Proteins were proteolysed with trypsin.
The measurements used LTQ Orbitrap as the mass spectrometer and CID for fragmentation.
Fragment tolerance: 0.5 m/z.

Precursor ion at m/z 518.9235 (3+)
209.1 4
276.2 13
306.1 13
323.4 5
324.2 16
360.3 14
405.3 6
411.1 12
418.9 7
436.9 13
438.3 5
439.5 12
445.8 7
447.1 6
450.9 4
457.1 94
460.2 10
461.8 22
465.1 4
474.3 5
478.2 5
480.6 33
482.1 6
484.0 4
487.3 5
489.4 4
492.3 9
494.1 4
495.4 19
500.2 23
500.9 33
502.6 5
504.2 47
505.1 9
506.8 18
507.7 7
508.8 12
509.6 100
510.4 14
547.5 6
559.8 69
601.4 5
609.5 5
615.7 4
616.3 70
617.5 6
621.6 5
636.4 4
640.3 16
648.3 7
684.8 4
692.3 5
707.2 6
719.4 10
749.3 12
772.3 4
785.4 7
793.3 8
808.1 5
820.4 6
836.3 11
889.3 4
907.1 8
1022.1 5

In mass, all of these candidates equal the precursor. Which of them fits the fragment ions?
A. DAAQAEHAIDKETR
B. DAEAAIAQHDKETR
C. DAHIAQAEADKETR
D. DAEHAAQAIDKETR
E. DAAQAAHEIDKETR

DAHIAQAEADKETR, option C. Matched b and y fragment ions: 8 for A, 10 for B, 18 for C, 8 for D and 9 for E.

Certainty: 99%
Explained peaks: 276.2 (y2); 405.3 (y3); 648.3 (y5); 719.4 (y6); 360.3 (y6^2); 460.2 (y8^2); 559.8 (y10^2); 616.3 (y11^2); 684.8 (y12^2); 457.1 (y12^3); 480.6 (y13^3); 324.2 (b3); 636.4 (b6); 707.2 (b7); 836.3 (b8); 418.9 (b8^2); 640.3 (b12^2); 306.1 (b3-H2O)